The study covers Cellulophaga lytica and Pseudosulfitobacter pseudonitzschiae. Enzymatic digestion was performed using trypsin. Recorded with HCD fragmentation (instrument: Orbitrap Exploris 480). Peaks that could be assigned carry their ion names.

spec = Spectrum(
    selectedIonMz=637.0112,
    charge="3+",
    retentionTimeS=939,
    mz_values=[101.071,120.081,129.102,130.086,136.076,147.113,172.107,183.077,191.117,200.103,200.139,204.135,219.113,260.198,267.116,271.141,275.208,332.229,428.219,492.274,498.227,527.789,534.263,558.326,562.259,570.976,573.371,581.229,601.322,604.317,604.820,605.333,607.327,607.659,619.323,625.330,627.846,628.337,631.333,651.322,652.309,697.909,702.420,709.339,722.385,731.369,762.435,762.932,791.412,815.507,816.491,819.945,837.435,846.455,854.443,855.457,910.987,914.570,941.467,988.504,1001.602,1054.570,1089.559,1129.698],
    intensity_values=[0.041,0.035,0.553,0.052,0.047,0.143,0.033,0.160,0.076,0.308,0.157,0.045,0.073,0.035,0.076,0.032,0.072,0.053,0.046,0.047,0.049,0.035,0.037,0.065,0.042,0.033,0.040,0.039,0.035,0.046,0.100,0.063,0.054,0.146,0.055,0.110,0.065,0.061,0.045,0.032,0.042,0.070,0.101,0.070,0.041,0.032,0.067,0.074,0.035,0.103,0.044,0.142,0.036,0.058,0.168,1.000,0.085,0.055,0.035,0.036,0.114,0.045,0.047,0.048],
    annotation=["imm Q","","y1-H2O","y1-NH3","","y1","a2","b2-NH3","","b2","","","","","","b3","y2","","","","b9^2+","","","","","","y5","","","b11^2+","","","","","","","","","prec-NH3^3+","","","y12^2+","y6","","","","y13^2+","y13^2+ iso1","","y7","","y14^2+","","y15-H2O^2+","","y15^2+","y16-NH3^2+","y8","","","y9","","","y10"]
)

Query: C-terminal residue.
It is lysine (K).

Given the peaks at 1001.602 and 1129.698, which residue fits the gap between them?
The spacing comes out at 128.096. That corresponds to lysine (K), residue mass 128.095.

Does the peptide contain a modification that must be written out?
Modifications to report: none.

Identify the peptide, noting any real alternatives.
AQADEHQKSVIENALKK [secure]

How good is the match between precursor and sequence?
The calculated m/z is 637.0094, so the error is +2.8 ppm.

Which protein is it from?
ATPase AAA-2 domain protein (Celly_2413, F0RHG4, Cellulophaga lytica), residues 713 to 729.